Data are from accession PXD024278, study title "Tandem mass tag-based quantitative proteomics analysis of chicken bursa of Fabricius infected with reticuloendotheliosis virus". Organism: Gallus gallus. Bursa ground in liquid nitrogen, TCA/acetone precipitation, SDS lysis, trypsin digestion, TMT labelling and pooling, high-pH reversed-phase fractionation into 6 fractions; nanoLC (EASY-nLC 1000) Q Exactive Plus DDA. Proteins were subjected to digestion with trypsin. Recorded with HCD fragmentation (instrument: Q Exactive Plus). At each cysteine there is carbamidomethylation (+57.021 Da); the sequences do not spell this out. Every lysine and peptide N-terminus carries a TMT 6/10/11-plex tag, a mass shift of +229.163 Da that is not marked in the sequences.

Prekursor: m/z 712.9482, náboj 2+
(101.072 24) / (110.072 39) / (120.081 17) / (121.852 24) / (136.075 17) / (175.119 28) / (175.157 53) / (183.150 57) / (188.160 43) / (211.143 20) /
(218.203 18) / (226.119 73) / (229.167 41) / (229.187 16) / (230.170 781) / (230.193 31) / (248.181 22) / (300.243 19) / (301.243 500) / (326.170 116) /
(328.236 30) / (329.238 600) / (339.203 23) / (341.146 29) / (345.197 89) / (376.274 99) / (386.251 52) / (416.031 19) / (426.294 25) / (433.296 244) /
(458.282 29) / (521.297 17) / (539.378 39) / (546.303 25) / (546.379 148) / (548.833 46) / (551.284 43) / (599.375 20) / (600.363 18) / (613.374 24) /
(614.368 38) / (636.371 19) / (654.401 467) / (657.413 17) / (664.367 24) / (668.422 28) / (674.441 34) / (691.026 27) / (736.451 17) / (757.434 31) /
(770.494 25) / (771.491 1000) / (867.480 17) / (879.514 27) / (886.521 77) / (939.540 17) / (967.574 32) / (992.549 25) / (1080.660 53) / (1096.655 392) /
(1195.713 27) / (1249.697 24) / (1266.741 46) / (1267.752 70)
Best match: VPLDPQIGK
Confidence: high
Molecular formula: C60[13C]8H115N13[15N]2O17
Precursor mass error: +1.0 ppm
Backbone bonds with an ion: 8 of 8
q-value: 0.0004
From protein: Nucleotide binding protein 1 (NUBP1, A0A8V0ZH90)
Protein positions: 342-350
Species: Gallus gallus
Order not shown by the fragments: none
Fragment ions: 376.27 [y1] | 433.30 [y2] | 546.38 [y3] | 674.44 [y4] | 771.49 [y5] | 386.25 [y5(2+)] | 886.52 [y6] | 1096.66 [y8] | 548.83 [y8(2+)] | 329.24 [b1] | 426.29 [b2] | 539.38 [b3] | 654.40 [b4] | 879.51 [b6] | 657.41 [y4-17] | 301.24 [a1] | 183.15 [PL-28 internal] | 211.14 [PL internal] | 226.12 [PQ internal] | 326.17 [PLD internal] | 339.20 [PQI internal] | 341.15 [DPQ internal] | 551.28 [PLDPQ internal] | 664.37 [PLDPQI internal] | 101.07 [Imm-Q] | 230.17 [cleaved tag]